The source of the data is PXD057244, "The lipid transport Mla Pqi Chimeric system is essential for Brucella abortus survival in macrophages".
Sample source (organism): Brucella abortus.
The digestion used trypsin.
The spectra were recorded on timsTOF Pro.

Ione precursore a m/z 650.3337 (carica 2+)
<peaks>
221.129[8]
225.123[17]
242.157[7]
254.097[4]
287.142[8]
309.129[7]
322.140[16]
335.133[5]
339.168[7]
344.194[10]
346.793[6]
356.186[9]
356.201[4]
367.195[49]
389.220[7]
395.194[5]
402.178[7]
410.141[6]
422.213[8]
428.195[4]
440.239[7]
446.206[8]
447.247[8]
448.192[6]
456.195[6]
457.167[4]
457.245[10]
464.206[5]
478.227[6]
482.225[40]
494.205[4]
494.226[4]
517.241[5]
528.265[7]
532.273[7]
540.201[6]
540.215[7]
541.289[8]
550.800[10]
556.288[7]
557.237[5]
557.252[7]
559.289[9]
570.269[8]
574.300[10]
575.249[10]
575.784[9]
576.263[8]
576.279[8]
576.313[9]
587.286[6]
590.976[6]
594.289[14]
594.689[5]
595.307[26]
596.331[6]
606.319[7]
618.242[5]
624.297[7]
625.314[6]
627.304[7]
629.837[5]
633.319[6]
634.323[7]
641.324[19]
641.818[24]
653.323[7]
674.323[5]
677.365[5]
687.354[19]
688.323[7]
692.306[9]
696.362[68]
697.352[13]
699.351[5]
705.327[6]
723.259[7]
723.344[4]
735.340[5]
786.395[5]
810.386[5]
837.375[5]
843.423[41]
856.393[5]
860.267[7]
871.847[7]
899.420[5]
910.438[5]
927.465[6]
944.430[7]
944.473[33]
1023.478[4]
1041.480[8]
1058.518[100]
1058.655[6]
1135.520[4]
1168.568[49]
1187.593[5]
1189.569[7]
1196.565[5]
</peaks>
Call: LQNTFTIDYGK
ID confidence: 0.99
Mods: none
Molecular formula: C59H90N14O19
Precursor mass error: +1.7 ppm
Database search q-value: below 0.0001
Observed mass: 1298.653 Da
Residues the ladder does not order: L1-Q2, Y9-K11
Matched peaks: 225.123 b2-NH3, 339.168 b3-NH3, 356.186 b3, 367.195 y3, 422.213 y7++, 457.245 b4, 464.206 y4-H2O, 482.225 y4, 587.286 b5-NH3, 595.307 y5, 641.324 precursor-H2O++, 641.818 precursor-NH3++, 687.354 b6-H2O, 688.323 b6-NH3, 696.362 y6, 843.423 y7, 944.473 y8, 1041.480 y9-NH3, 1058.518 y9, 1135.520 b10-H2O, 1168.568 y10-H2O